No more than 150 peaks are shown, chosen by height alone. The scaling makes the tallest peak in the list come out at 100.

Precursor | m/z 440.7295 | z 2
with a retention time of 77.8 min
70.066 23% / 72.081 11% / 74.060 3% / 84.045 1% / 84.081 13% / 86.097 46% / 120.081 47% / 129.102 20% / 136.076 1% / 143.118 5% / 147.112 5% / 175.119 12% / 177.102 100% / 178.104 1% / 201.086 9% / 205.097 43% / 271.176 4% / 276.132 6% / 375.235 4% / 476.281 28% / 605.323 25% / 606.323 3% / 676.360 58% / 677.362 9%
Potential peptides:
  GFAETSLR (99%)
Mods: none | Formula: C38H61N11O13 | Theoretical neutral mass: 879.4450 Da | Error: -0.7 ppm | Matched intensity: 84% | Backbone bonds with an ion: 5 of 7 | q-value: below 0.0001 | Protein: Transcriptional regulator, TetR family (PP_2144, Q88KZ5) | Location: 22-29
Peaks accounted for:
* 177.102 = a_2
* 676.360 = y_6
* 120.081 = imm F
* 86.097 = imm L/I
* 205.097 = b_2
* 476.281 = y_4
* 605.323 = y_5
* 175.119 = y_1
* 677.362 = y_6 M+1
* 201.086 = internal AE
* 276.132 = b_3
* 271.176 = y_2-NH3
* 375.235 = y_3
* 74.060 = imm T
* 606.323 = y_5 M+1
* 178.104 = a_2 M+1
* 84.045 = imm E-H2O

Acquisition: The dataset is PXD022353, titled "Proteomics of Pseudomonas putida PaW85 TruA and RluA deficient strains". Species sampled: Pseudomonas putida KT2440. Sample conditions: strain: PaW85 (KT2440 isogenic); material: whole cells; genotype: truA deletion; medium: M9 glucose + casamino acids; time: mid-log phase. Proteolysis was carried out with trypsin. The mass spectrometer used for acquisition was LTQ Orbitrap XL.